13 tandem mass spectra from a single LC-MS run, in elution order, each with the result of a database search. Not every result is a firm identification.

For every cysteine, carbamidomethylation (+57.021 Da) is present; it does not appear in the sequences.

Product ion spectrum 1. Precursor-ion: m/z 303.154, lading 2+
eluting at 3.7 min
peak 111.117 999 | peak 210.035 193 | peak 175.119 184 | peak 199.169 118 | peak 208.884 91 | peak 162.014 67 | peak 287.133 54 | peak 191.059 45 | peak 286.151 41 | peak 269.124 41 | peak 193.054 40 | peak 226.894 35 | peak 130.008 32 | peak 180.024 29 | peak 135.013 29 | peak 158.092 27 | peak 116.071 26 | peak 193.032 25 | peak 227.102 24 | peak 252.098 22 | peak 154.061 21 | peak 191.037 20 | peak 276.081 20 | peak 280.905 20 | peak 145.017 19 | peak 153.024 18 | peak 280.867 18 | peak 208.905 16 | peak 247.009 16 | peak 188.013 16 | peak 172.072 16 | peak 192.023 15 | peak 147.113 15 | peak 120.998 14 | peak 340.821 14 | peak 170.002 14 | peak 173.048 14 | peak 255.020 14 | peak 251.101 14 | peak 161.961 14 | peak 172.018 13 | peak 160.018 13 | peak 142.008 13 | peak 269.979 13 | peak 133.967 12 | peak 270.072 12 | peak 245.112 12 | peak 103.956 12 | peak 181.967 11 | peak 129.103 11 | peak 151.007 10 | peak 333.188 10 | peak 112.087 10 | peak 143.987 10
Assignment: unassigned

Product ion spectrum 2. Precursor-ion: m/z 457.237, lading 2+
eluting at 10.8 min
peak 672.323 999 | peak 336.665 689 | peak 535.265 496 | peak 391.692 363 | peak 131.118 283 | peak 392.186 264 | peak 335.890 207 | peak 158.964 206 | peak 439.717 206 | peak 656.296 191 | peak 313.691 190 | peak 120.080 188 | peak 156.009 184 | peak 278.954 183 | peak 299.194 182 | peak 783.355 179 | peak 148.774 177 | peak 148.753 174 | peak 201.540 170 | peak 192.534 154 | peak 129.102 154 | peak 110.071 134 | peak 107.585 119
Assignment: IQHCVTR
Confidence: 50%
Peak identities: 110.071 -> immonium H, 336.665 -> y5++, 391.692 -> y6-H2O++, 392.186 -> y6-NH3++, 535.265 -> y4, 672.323 -> y5, 783.355 -> y6-NH3

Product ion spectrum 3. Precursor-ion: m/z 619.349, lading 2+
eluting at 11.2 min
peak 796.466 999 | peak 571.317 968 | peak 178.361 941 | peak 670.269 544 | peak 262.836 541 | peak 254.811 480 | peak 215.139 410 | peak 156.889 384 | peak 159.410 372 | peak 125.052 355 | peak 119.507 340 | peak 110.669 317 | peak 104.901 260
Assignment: LEAQPKPQQAK
Confidence: 45%
Peak identities: 215.139 -> a2, 571.317 -> y5, 796.466 -> y7

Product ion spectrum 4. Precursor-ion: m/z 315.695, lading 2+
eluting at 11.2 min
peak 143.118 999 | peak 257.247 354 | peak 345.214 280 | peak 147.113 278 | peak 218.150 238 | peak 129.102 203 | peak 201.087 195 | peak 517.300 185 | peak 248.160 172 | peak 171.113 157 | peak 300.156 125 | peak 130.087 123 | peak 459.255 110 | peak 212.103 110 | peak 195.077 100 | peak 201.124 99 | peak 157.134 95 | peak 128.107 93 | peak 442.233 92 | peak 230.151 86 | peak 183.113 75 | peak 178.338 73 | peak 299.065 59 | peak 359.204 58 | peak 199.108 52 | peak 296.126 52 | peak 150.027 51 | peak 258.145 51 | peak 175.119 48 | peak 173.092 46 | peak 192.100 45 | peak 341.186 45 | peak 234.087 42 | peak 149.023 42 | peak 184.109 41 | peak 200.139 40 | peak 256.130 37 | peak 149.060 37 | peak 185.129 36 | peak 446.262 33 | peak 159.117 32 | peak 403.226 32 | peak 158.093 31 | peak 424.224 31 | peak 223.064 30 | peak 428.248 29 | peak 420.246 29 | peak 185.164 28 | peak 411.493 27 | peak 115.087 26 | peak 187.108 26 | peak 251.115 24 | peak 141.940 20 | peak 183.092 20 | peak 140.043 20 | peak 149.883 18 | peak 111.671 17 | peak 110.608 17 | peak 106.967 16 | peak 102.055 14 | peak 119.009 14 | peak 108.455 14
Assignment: no reliable match

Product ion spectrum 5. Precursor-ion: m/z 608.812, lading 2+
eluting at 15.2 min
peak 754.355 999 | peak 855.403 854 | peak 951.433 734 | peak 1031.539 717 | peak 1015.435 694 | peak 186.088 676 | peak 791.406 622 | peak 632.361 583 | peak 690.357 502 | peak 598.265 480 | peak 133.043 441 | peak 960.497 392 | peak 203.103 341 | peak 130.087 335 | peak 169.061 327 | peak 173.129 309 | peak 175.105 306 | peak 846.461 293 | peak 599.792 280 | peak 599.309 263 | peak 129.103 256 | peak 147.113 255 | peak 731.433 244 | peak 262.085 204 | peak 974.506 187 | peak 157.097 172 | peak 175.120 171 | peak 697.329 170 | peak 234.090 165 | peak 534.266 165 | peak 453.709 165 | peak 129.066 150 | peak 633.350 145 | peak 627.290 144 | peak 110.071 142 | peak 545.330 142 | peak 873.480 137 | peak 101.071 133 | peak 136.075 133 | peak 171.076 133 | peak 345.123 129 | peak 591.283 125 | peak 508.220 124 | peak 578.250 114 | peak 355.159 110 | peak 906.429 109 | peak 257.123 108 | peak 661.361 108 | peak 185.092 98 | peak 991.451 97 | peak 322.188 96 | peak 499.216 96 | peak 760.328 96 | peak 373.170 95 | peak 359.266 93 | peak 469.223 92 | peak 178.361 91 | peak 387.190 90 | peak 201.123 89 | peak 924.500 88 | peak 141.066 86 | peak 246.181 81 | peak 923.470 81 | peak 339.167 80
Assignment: not identified
Some peaks fit a peptide that may have been co-isolated: TTCTGVEM[+15.9949]FR (2+), giving 175.120 -> y1, 203.103 -> b2, 322.188 -> y2, 469.223 -> y3, 598.265 -> y4, 697.329 -> y5, 754.355 -> y6, 855.403 -> y7, 1015.435 -> y8

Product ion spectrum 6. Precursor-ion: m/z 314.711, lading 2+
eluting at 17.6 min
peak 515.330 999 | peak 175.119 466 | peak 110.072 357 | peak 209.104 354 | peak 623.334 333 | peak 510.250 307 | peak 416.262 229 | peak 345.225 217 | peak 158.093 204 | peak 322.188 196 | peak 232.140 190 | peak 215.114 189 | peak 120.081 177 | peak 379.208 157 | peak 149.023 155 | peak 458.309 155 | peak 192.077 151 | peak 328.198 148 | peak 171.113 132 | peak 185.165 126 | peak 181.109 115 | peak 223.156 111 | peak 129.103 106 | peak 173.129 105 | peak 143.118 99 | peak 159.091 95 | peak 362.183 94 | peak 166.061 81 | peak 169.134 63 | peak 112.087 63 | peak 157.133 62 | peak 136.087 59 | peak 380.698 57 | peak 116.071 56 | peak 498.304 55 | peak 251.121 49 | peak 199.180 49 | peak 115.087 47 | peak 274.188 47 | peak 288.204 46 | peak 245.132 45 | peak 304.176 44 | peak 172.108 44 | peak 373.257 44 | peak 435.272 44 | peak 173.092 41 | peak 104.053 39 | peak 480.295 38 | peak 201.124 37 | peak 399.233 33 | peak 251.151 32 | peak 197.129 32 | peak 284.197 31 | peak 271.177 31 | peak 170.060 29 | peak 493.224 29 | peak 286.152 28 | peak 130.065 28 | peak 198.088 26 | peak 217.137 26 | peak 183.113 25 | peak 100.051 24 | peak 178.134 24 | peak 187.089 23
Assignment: unidentified
Some peaks fit a peptide that may have been co-isolated: LAHIMFGR (3+), giving 175.119 -> y1, 232.140 -> y2, 322.188 -> b3, 379.208 -> y3, 435.272 -> b4, 510.250 -> y4, 623.334 -> y5

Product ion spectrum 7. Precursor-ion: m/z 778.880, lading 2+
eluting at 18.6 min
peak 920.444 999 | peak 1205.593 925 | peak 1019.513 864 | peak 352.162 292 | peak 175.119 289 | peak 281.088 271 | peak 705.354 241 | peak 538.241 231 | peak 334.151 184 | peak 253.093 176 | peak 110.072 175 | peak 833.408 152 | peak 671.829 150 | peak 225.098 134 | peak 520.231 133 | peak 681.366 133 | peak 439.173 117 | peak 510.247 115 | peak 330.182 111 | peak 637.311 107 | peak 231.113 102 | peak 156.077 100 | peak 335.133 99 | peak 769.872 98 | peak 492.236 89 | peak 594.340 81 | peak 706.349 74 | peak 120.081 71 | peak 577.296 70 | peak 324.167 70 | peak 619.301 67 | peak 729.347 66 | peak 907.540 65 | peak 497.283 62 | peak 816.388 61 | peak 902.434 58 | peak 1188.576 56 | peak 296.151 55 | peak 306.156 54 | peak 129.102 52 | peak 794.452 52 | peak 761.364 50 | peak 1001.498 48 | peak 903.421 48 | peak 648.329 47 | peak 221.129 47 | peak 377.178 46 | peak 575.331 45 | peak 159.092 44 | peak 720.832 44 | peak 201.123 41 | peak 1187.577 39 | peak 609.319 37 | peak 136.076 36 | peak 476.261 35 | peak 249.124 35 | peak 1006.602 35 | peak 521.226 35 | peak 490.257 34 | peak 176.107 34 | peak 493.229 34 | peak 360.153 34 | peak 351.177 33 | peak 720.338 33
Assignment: no reliable match

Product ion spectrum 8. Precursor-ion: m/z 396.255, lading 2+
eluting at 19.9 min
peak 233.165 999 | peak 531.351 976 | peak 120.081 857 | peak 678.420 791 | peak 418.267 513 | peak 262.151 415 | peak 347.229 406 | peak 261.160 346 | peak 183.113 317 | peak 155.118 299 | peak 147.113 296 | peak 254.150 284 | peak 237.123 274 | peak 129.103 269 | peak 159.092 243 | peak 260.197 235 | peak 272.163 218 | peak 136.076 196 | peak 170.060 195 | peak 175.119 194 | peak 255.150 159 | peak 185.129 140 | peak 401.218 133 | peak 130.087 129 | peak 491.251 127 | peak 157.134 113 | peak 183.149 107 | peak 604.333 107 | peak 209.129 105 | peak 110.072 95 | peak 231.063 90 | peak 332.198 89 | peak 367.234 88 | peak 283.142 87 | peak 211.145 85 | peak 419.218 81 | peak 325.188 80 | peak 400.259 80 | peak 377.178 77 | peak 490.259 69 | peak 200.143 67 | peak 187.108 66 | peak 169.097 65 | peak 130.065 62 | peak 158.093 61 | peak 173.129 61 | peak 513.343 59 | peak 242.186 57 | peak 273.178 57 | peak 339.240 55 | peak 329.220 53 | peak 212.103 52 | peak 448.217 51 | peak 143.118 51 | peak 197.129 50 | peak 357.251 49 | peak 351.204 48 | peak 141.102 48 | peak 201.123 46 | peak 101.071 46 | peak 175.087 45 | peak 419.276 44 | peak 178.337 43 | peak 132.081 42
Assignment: IFIASLK
Confidence: 98%
Mods: none
Elemental formula: C39H66N8O9
Species: Vibrio cholerae
Order not fixed by the main ion series: none
Peak identities: 120.081 -> immonium F, 129.103 -> y1-H2O, 130.087 -> y1-NH3, 147.113 -> y1, 157.134 -> int IA-CO, 185.129 -> int IA, 201.123 -> y4-NH3++, 233.165 -> a2, 242.186 -> y2-H2O, 254.150 -> int IAS-H2O, 260.197 -> y2, 261.160 -> b2, 272.163 -> int IAS, 329.220 -> y3-H2O, 332.198 -> int FIA, 347.229 -> y3, 400.259 -> y4-H2O, 418.267 -> y4, 513.343 -> y5-H2O, 531.351 -> y5, 678.420 -> y6

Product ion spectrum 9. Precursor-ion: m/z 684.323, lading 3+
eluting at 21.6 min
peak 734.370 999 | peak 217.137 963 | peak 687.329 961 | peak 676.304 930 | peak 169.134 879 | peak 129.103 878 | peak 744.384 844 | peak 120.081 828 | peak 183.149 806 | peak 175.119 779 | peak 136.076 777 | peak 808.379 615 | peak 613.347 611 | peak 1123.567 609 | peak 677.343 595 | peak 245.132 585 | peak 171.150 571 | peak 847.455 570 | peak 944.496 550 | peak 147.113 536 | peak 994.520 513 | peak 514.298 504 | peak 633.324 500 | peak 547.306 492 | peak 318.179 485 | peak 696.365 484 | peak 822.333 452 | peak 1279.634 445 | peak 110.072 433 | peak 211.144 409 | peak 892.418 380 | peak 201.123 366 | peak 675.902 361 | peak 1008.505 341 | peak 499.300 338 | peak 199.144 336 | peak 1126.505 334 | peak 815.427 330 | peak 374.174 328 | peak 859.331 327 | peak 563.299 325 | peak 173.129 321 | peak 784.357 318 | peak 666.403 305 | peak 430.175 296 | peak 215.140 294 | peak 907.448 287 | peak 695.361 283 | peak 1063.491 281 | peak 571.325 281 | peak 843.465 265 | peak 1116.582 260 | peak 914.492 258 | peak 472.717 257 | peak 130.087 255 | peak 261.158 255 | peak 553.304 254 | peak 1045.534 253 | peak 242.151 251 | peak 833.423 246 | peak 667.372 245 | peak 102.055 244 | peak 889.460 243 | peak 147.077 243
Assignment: unidentified

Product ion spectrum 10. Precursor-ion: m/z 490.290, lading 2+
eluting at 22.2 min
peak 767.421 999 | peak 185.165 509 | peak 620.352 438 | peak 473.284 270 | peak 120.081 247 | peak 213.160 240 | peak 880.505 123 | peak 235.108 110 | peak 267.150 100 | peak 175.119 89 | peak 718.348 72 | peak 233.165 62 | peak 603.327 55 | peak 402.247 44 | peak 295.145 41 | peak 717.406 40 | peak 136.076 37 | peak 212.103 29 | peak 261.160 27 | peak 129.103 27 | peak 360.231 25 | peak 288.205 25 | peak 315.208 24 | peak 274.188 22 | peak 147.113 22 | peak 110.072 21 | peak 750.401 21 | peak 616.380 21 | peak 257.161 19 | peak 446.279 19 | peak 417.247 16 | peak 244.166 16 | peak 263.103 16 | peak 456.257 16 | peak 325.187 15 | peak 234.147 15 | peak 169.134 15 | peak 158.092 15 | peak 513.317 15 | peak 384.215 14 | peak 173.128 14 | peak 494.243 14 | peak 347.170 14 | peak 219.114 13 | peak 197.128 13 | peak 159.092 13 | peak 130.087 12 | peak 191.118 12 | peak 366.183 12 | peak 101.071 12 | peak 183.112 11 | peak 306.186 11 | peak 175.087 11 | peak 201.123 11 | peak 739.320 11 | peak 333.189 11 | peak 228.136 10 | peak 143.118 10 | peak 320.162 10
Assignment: unidentified

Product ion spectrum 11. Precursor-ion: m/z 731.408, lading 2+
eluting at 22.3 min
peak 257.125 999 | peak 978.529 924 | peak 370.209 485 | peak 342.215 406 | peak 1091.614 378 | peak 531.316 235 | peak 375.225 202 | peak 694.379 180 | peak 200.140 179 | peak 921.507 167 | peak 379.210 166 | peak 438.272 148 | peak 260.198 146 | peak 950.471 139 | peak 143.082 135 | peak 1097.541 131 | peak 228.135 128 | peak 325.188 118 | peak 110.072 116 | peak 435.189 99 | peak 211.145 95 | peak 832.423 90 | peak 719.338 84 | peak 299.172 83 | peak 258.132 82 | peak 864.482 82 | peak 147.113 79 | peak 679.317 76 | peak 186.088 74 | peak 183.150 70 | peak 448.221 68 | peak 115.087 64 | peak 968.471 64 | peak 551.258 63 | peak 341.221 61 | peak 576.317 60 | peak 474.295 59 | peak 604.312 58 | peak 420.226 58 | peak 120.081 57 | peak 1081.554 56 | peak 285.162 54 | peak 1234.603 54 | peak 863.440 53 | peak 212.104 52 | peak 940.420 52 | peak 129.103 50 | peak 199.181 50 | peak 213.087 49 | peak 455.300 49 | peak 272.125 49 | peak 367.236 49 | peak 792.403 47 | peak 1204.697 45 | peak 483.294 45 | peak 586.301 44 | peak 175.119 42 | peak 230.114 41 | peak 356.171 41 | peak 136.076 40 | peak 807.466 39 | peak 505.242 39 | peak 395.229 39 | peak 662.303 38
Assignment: no confident match
Some peaks fit a peptide that may have been co-isolated: AANLIGGGLYGVDLK (2+), giving 143.082 -> b2, 147.113 -> y1, 257.125 -> b3, 260.198 -> y2, 370.209 -> b4, 375.225 -> y3, 474.295 -> y4, 483.294 -> b5, 531.316 -> y5, 694.379 -> y6, 807.466 -> y7, 864.482 -> y8, 921.507 -> y9, 978.529 -> y10, 1091.614 -> y11, 1204.697 -> y12

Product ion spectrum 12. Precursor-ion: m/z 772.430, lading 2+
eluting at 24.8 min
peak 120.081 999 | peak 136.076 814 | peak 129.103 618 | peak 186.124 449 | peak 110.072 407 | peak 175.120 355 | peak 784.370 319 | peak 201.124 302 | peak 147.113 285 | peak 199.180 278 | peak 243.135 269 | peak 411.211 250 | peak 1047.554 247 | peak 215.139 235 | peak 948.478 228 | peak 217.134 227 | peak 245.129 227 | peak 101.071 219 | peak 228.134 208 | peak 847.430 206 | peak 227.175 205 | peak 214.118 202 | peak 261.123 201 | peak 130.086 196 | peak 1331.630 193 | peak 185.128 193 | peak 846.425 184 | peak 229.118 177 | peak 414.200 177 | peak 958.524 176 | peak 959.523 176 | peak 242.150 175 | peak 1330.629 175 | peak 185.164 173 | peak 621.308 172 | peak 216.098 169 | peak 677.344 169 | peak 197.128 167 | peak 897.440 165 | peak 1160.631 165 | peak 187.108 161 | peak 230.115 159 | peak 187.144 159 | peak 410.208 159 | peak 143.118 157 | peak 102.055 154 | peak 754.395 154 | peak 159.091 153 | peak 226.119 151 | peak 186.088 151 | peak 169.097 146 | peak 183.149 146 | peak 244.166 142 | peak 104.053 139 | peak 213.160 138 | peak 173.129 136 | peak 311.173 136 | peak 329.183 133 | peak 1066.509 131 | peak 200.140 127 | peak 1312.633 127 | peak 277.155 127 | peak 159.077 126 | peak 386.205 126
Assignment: GGVGLIVTGGFSPNLR
Confidence: 70%
Peak identities: 120.081 -> immonium F, 175.120 -> y1, 186.124 -> a3, 214.118 -> b3, 216.098 -> int TGG, 847.430 -> y8, 948.478 -> y9, 958.524 -> b11, 959.523 -> b11 M+1, 1047.554 -> y10, 1160.631 -> y11

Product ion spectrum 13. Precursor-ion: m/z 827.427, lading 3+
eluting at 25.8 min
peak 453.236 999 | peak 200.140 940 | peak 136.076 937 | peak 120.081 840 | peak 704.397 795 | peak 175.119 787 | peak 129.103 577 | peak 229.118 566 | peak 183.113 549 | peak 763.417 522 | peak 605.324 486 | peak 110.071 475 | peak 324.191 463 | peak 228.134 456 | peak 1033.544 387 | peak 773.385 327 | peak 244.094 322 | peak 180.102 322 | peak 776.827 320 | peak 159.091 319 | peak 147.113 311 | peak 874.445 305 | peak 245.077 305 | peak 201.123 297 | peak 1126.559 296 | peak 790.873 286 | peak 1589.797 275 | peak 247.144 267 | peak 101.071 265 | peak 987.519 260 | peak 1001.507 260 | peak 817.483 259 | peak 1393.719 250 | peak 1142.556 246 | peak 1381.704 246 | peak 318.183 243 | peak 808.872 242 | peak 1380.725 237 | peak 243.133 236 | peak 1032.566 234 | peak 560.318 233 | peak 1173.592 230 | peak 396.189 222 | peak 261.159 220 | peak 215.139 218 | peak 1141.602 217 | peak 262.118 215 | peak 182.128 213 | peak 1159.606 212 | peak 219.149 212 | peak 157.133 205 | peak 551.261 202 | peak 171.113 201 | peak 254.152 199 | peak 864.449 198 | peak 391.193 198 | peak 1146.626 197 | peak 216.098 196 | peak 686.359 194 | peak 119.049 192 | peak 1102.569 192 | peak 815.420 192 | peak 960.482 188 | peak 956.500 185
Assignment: no reliable match

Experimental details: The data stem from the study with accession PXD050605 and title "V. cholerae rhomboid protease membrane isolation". The specimen is from Vibrio cholerae O1 biovar El Tor str. N16961. Cells lysed by French Press, membranes pelleted by ultracentrifugation, SDS-PAGE gel cut into 10 bands, in-gel trypsin digestion, nanoLC-MS/MS on Orbitrap Fusion Lumos, data-dependent acquisition. Recorded for this sample: strain: N16961; material: membrane fraction; fraction: gel band 10. Cleaved with trypsin. Mass spectrometer: Orbitrap Fusion Lumos.